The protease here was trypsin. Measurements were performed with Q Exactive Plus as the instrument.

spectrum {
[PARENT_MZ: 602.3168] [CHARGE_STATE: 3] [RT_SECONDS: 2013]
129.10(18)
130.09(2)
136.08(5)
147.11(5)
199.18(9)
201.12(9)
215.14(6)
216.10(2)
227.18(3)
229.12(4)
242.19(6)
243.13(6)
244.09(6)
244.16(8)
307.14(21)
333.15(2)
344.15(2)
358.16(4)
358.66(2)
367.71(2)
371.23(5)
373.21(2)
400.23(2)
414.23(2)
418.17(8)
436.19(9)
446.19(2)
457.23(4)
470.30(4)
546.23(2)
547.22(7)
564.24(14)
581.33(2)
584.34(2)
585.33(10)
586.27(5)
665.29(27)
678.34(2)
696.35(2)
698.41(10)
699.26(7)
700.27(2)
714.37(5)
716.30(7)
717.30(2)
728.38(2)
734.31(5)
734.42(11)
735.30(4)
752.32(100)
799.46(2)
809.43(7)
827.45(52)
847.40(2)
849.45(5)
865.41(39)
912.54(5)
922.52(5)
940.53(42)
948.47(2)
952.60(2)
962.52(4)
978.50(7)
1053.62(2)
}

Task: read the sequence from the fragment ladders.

The precursor's neutral mass is 1803.929 Da, given m/z 602.3168 and charge 3+.

y series, read from the C-terminus, starting from water plus a proton (19.018):
y1 147.11: +128.09 = K
y2 307.14: +160.03 = C(+57.02)
y3 436.19: +129.05 = E
y4 564.24: +128.05 = Q
y5 665.29: +101.05 = T
y6 752.32: +87.03 = S
y7 865.41: +113.09 = L/I
y8 978.50: +113.09 = L/I
Last y ion to whole peptide (MH+): 826.44 = a gap, not read here

b ladder (N-terminus first), start = proton (1.007):
b2 242.19: +241.18 = a gap that may be K + L/I (this step gives no order)
b3 371.23: +129.04 = E
b4 470.30: +99.07 = V
b5 585.33: +115.03 = D
b6 698.41: +113.08 = L/I
b7 827.45: +129.04 = E
b8 940.53: +113.08 = L/I
b9 1053.62: +113.09 = L/I

These steps get as far as <gap 241.18>EVDLELLSTQEC(+57.02)K, leaving the gaps open. L is written for L/I.

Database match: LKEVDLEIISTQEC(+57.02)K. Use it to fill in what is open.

The gap of 241.18 is LK, calculated 241.179.
Its calculated mass is 1803.929 Da, and the precursor gives 1803.929.

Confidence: 99%
Assignments: 129.10 -> y1-H2O, 130.09 -> y1-NH3, 147.11 -> y1, 199.18 -> II-CO internal, 201.12 -> IS internal, 215.14 -> LE-CO internal, 227.18 -> II internal, 229.12 -> EV internal, 242.19 -> b2, 243.13 -> LE internal, 307.14 -> y2, 333.15 -> y5 2+, 344.15 -> EVD internal, 358.16 -> DLE internal, 371.23 -> b3, 414.23 -> b7 2+, 418.17 -> y3-H2O, 436.19 -> y3, 446.19 -> STQE internal, 457.23 -> EVDL internal, 470.30 -> b4, 546.23 -> y4-H2O, 547.22 -> y4-NH3, 564.24 -> y4, 585.33 -> b5, 665.29 -> y5, 698.41 -> b6, 734.31 -> y6-H2O, 735.30 -> y6-NH3, 752.32 -> y6, 799.46 -> a7, 809.43 -> b7-H2O, 827.45 -> b7, 847.40 -> y7-H2O, 865.41 -> y7, 912.54 -> a8, 922.52 -> b8-H2O, 940.53 -> b8, 978.50 -> y8, 1053.62 -> b9